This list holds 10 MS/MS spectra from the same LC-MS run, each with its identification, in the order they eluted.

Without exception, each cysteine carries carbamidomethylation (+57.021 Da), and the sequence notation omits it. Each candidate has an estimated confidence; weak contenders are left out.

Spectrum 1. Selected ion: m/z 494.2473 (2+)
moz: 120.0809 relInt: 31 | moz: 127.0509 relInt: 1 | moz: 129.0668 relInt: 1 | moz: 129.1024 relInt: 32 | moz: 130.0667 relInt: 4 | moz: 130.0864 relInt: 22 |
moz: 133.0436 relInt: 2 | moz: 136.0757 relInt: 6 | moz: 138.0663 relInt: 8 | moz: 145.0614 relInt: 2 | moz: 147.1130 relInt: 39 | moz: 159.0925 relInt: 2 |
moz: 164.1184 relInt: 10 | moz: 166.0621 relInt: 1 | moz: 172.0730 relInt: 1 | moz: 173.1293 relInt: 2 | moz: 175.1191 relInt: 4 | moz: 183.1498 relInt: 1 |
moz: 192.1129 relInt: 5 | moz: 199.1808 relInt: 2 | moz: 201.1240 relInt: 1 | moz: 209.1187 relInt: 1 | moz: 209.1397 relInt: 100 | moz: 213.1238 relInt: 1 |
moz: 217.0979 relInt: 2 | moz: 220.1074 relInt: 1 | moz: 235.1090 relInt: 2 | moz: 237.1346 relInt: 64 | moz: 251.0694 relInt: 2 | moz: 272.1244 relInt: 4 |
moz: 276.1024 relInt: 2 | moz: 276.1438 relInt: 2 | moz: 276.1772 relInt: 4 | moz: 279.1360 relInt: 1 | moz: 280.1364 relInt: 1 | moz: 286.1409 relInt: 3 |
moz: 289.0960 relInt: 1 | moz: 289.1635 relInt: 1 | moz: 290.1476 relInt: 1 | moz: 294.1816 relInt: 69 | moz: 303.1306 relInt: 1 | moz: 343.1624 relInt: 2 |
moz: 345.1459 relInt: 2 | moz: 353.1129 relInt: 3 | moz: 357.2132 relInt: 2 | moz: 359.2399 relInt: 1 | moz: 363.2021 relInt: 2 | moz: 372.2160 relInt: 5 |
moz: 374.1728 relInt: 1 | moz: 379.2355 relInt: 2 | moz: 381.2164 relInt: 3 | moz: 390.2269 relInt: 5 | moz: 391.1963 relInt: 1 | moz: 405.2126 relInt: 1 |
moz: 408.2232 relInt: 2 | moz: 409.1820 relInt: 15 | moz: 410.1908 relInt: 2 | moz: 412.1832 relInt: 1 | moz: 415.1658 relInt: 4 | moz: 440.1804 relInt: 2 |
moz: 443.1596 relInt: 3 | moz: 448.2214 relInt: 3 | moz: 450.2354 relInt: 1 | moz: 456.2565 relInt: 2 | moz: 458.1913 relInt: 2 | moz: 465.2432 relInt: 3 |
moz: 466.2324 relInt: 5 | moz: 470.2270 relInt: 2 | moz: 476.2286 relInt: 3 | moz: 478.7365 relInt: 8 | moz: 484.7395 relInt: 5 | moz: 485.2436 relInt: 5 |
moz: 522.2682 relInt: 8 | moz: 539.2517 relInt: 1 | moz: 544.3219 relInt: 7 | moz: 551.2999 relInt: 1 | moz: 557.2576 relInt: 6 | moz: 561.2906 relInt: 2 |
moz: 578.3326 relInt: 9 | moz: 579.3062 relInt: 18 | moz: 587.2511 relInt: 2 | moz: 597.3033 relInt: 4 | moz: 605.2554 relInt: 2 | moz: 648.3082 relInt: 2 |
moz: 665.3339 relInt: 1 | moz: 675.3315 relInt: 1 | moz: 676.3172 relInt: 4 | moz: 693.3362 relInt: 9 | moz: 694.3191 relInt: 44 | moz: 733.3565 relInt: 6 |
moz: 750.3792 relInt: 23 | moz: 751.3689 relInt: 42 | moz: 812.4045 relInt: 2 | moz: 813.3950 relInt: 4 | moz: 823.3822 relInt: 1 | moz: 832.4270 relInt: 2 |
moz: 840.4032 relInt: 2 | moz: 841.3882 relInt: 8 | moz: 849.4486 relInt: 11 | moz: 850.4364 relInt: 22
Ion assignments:
| m/z | ion |
|---|---|
| 120.0809 | imm F |
| 129.1024 | y(1)-H2O |
| 130.0864 | y(1)-NH3 |
| 147.1130 | y(1) |
| 209.1397 | a(2) |
| 237.1346 | b(2) |
| 272.1244 | VGD internal |
| 276.1438 | b(3)-H2O |
| 286.1409 | GDL internal |
| 290.1476 | b(6)++ |
| 294.1816 | y(2) |
| 343.1624 | GDLG internal |
| 391.1963 | y(3)-H2O |
| 409.1820 | b(4) |
| 412.1832 | b(8)-H2O++ |
| 448.2214 | y(4)-H2O |
| 466.2324 | y(4) |
| 485.2436 | p-H2O++ |
| 522.2682 | b(5) |
| 579.3062 | y(5) |
| 676.3172 | b(7)-H2O |
| 694.3191 | b(7) |
| 733.3565 | y(7)-H2O |
| 751.3689 | y(7) |
| 813.3950 | a(8) |
| 823.3822 | b(8)-H2O |
| 832.4270 | y(8)-H2O |
| 841.3882 | b(8) |
| 850.4364 | y(8) |
First choice: HVGDLGN(deam)FK, probability 0.99
Elemental formula: C44H66N12O14
Matched intensity: 71%
Bond coverage: 7 of 8
Residues whose order the peaks leave open: G3-D4

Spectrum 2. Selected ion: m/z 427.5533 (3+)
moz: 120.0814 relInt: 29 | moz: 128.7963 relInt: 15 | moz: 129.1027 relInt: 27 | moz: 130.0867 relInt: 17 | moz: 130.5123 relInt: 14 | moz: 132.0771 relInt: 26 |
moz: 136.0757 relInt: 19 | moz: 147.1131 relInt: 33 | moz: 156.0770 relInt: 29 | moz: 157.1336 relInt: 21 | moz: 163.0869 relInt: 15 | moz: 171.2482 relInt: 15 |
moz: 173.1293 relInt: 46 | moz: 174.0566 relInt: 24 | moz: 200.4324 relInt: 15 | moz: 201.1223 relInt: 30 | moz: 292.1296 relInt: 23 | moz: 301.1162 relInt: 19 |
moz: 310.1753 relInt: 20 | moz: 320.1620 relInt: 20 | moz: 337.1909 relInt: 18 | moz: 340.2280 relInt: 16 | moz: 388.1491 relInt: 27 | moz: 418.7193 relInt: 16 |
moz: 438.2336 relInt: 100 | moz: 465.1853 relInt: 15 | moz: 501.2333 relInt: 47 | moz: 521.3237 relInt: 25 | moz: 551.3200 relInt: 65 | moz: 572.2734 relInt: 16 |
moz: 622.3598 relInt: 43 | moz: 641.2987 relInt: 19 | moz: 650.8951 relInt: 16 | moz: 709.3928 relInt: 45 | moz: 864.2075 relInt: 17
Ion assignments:
| m/z | ion |
|---|---|
| 129.1027 | y(1)-H2O |
| 130.0867 | y(1)-NH3 |
| 147.1131 | y(1) |
| 173.1293 | a(2) |
| 201.1223 | b(2) |
| 292.1296 | TW(kyn) internal |
| 301.1162 | GQD internal |
| 320.1620 | y(2)-NH3 |
| 337.1909 | y(2) |
| 388.1491 | SGQD internal |
| 438.2336 | y(3) |
| 501.2333 | b(5) |
| 551.3200 | y(4) |
| 572.2734 | b(6) |
| 622.3598 | y(5) |
| 641.2987 | b(7)-H2O |
| 709.3928 | y(6) |
First choice: LSGQDASAITW(kyn)K, probability 0.90
Elemental formula: C55H89N15O20
Matched intensity: 63%
Bond coverage: 8 of 11
Residues whose order the peaks leave open: L1-S2, G3-D5

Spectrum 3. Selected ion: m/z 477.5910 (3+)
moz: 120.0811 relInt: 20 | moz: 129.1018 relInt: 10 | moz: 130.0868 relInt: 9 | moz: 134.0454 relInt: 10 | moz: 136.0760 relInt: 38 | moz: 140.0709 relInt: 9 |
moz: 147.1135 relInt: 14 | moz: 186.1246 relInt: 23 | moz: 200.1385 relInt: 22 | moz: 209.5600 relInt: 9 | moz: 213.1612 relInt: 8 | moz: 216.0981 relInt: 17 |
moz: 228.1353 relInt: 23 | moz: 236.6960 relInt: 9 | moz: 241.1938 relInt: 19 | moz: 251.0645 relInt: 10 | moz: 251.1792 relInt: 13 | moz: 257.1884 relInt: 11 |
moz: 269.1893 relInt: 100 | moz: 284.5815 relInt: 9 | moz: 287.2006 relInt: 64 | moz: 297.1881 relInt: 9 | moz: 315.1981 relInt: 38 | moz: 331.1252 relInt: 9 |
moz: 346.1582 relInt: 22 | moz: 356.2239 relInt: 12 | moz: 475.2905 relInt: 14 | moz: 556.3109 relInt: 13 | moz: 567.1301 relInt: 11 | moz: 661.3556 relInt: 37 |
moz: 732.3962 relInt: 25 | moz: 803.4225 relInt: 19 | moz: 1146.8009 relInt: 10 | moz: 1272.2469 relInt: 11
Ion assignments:
| m/z | ion |
|---|---|
| 129.1018 | y(1)-H2O |
| 130.0868 | y(1)-NH3 |
| 147.1135 | y(1) |
| 200.1385 | a(2) |
| 228.1353 | b(2) |
| 475.2905 | y(4) |
| 556.3109 | b(5) |
| 661.3556 | y(6) |
| 732.3962 | y(7) |
| 803.4225 | y(8) |
First choice: NLSQIAAAGETQVK picked at isotope +1, probability 0.99
Elemental formula: C60H104N18O22
Matched intensity: 27%
Bond coverage: 7 of 13
Residues whose order the peaks leave open: N1-L2, S3-I5, G9-E10, T11-V13

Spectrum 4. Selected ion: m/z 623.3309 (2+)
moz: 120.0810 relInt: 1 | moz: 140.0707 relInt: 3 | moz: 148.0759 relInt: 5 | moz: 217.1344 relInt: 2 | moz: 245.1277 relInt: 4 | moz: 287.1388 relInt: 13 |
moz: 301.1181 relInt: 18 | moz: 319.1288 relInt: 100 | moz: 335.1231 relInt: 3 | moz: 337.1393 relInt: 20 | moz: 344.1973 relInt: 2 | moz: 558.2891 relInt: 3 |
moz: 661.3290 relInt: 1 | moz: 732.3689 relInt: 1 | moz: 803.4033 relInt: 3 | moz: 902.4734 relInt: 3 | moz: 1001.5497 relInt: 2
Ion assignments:
| m/z | ion |
|---|---|
| 120.0810 | imm F |
| 217.1344 | a(2) |
| 245.1277 | b(2) |
| 344.1973 | b(3) |
| 661.3290 | y(7) |
| 732.3689 | y(8) |
| 803.4033 | y(9) |
| 902.4734 | y(10) |
| 1001.5497 | y(11) |
First choice: PFVVAAGGISDGR, probability 0.90
Elemental formula: C55H88N16O17
Matched intensity: 11%
Bond coverage: 5 of 12
Residues whose order the peaks leave open: P1-F2, G7-R13

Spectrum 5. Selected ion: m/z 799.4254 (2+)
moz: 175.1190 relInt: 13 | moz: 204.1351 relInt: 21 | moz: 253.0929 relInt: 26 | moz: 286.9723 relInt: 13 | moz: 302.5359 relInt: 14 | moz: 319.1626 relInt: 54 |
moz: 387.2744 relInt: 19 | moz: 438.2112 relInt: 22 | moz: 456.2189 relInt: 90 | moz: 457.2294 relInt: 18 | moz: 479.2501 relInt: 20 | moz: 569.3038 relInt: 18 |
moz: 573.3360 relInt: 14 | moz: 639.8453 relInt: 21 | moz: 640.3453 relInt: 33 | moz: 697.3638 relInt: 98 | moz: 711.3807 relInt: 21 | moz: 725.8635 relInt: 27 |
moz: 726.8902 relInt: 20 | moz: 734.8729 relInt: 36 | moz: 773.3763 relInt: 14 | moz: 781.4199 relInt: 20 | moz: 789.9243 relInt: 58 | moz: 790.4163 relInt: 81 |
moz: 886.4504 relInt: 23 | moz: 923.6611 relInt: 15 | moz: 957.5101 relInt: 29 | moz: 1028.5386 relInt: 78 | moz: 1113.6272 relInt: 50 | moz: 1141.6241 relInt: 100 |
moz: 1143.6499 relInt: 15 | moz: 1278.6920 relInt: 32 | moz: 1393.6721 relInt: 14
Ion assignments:
| m/z | ion |
|---|---|
| 204.1351 | y(2) |
| 253.0929 | HD internal |
| 319.1626 | y(3) |
| 438.2112 | y(4)-H2O |
| 456.2189 | y(4) |
| 479.2501 | b(9)++ |
| 569.3038 | y(5) |
| 639.8453 | b(12)++ |
| 640.3453 | y(6) |
| 697.3638 | b(13)++ |
| 711.3807 | y(7) |
| 725.8635 | b(14)++ |
| 773.3763 | b(7) |
| 789.9243 | p-H2O++ |
| 790.4163 | p-NH3++ |
| 886.4504 | b(8) |
| 957.5101 | b(9) |
| 1028.5386 | b(10) |
| 1113.6272 | a(11) |
| 1141.6241 | b(11) |
| 1278.6920 | b(12) |
First choice: RSEIESALAAIHDGK picked at isotope +1, probability 0.99
Elemental formula: C67H113N21O24
Matched intensity: 81%
Bond coverage: 8 of 14
Residues whose order the peaks leave open: R1-A7

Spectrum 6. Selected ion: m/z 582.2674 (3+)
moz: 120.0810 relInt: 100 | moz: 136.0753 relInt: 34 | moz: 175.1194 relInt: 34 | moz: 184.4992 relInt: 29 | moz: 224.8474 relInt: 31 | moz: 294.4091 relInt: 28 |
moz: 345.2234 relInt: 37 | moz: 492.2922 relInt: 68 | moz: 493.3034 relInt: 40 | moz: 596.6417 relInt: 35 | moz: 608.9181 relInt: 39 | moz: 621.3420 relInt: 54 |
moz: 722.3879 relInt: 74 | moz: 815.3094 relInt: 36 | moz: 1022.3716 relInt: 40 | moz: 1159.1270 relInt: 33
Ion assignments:
| m/z | ion |
|---|---|
| 120.0810 | imm F |
| 175.1194 | y(1) |
| 345.2234 | y(3) |
| 492.2922 | y(4) |
| 621.3420 | y(5) |
| 722.3879 | y(6) |
First choice: GGSQDEM(ox)TSLTEFLGR picked at isotope +1, probability 0.90
Elemental formula: C71H114N20O29S
Matched intensity: 51%
Bond coverage: 5 of 15
Residues whose order the peaks leave open: G1-L10, L14-G15

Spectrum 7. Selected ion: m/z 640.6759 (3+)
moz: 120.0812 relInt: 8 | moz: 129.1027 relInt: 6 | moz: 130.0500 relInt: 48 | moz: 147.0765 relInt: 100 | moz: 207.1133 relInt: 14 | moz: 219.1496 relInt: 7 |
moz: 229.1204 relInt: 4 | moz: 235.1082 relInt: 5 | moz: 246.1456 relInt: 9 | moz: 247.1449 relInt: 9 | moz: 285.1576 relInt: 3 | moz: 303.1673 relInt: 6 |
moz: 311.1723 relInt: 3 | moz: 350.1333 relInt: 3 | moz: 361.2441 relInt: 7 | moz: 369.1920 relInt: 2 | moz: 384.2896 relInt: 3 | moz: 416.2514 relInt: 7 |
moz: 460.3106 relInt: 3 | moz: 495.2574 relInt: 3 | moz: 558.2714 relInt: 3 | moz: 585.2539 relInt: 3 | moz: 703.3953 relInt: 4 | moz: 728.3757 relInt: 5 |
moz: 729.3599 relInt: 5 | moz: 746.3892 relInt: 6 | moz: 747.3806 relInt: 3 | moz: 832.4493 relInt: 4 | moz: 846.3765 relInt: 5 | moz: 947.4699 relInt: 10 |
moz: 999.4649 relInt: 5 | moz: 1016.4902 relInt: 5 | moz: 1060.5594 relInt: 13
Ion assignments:
| m/z | ion |
|---|---|
| 120.0812 | imm F |
| 129.1027 | y(1)-H2O |
| 219.1496 | a(2) |
| 247.1449 | b(2) |
| 285.1576 | VQG internal |
| 361.2441 | y(3) |
| 460.3106 | y(4) |
| 703.3953 | y(6) |
| 728.3757 | b(7)-H2O |
| 729.3599 | b(7)-NH3 |
| 746.3892 | b(7) |
| 832.4493 | y(7) |
| 947.4699 | y(8) |
| 1060.5594 | y(9) |
First choice: VFVQGNTILDEDQVTLK picked at isotope +1, probability 0.99
Elemental formula: C85H139N21O29
Matched intensity: 28%
Bond coverage: 8 of 16
Residues whose order the peaks leave open: V1-F2, V3-T7, D12-Q13, T15-K17

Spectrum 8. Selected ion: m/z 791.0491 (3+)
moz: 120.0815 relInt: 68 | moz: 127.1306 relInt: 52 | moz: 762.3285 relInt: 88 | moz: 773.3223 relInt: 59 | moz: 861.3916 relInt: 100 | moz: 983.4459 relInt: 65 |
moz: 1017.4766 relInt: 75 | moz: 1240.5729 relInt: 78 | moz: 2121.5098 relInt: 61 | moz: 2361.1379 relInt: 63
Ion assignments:
| m/z | ion |
|---|---|
| 120.0815 | imm F |
| 762.3285 | b(6) |
| 861.3916 | b(7) |
| 983.4459 | y(8) |
| 1017.4766 | b(9) |
| 1240.5729 | y(11) |
First choice: HQYGEFVVGLGSINEDLDSYK picked at isotope +1, probability 0.90
Elemental formula: C106H156N26O36
Matched intensity: 67%
Bond coverage: 5 of 20
Residues whose order the peaks leave open: H1-F6, V8-G9, G11-I13, N14-K21

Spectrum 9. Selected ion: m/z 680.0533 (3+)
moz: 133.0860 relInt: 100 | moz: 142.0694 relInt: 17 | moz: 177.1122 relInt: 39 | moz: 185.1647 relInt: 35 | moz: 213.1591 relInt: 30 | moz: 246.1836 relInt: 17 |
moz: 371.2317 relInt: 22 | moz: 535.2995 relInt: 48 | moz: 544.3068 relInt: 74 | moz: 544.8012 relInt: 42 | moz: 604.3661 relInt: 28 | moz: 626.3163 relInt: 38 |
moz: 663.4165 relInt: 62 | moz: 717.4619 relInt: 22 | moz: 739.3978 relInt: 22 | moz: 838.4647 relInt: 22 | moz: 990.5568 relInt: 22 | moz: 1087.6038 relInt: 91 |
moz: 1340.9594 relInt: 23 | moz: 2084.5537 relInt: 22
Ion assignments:
| m/z | ion |
|---|---|
| 185.1647 | a(2) |
| 213.1591 | b(2) |
| 246.1836 | y(2) |
| 535.2995 | y(11)-H2O++ |
| 544.3068 | y(11)++ |
| 604.3661 | y(6) |
| 626.3163 | PENTLA internal |
| 717.4619 | y(7) |
| 838.4647 | b(8) |
| 990.5568 | y(10) |
| 1087.6038 | y(11) |
First choice: VLPENTLALPGTDLASSIVK, probability 0.90
Elemental formula: C91H156N22O30
Matched intensity: 55%
Bond coverage: 7 of 19
Residues whose order the peaks leave open: V1-L2, P3-A8, G11-D13, A15-I18, V19-K20

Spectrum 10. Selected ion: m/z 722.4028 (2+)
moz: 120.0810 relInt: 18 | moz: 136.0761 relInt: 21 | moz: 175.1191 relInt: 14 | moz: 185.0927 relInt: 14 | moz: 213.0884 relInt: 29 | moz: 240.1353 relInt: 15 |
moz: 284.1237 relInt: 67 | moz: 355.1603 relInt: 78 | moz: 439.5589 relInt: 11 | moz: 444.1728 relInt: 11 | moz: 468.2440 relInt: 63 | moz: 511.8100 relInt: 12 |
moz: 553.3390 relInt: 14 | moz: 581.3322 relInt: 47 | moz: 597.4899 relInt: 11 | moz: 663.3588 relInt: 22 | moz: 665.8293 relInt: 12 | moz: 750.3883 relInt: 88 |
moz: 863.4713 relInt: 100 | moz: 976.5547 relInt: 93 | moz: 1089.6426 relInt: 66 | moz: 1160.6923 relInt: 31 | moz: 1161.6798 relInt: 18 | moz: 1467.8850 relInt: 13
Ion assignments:
| m/z | ion |
|---|---|
| 175.1191 | y(1) |
| 185.0927 | a(2) |
| 213.0884 | b(2) |
| 240.1353 | PAA internal |
| 284.1237 | b(3) |
| 355.1603 | b(4) |
| 468.2440 | b(5) |
| 581.3322 | b(6) |
| 663.3588 | y(5) |
| 750.3883 | y(6) |
| 863.4713 | y(7) |
| 976.5547 | y(8) |
| 1089.6426 | y(9) |
| 1160.6923 | y(10) |
First choice: DPAALLISW(kyn)AVQR, probability 0.85
Elemental formula: C65H106N18O19
Matched intensity: 84%
Bond coverage: 8 of 12
Residues whose order the peaks leave open: D1-P2, W9-Q12

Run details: Organisms in this study: Lathyrus oleraceus and Aspergillus oryzae RIB40. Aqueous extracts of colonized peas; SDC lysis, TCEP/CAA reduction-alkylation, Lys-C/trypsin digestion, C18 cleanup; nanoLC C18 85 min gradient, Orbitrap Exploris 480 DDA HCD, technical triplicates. Conditions of this sample: material: aqueous extract of colonized pea; time: 7 days; medium: whole yellow pea (solid-state fermentation). Digested with trypsin. The instrument used was Orbitrap Exploris 480.